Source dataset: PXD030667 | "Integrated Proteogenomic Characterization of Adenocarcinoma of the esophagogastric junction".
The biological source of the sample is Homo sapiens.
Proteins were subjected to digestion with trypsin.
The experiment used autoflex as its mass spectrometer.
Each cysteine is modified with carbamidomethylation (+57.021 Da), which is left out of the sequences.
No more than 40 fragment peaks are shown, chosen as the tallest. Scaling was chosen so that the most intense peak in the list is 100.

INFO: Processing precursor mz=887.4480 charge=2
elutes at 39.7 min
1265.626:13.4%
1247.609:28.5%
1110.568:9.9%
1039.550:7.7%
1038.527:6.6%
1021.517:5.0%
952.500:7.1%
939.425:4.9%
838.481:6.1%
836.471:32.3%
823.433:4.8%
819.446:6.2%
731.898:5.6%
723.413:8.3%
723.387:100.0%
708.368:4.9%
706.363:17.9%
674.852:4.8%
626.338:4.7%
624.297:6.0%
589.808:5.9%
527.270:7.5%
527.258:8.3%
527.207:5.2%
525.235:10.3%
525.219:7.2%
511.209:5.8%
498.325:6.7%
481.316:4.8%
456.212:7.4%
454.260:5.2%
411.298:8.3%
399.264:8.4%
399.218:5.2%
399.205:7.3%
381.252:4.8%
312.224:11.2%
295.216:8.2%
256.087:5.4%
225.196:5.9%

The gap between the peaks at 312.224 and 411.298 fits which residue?
A residue mass of 99.068, that of valine (V), matches the observed gap of 99.074.

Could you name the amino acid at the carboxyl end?
Arginine (R).

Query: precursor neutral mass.
Taking the proton mass 1.00728 off the m/z and then multiplying by 2 gives 1772.881 Da.

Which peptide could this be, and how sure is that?
VVLVSS(+79.97)ASDIPVQSHR (high, 85%) or VVLVS(+79.97)SASDIPVQSHR (very low, 10%)
Same sequence; the site is what is uncertain.

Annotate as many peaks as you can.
{"y3": 399.205, "y4": 527.270, "y5": 626.338, "y6": 723.387, "y7": 836.471, "y9": 1038.527, "b3": 312.224, "b4": 411.298, "b5": 498.325, "b12": 1247.609, "y6-NH3": 706.363, "y7-NH3": 819.446, "y9-NH3": 1021.517, "y11-H3PO4(2+)": 589.808, "y12-H3PO4": 1265.626}

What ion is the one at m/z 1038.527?
The signal at m/z 1038.527 corresponds to y9, namely the last 9 residues (SDIPVQSHR), charge 1+.

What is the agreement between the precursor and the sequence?
Referenced to the computed m/z of 887.4484, the error is -0.4 ppm.

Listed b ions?
b3, b4, b5 and b12.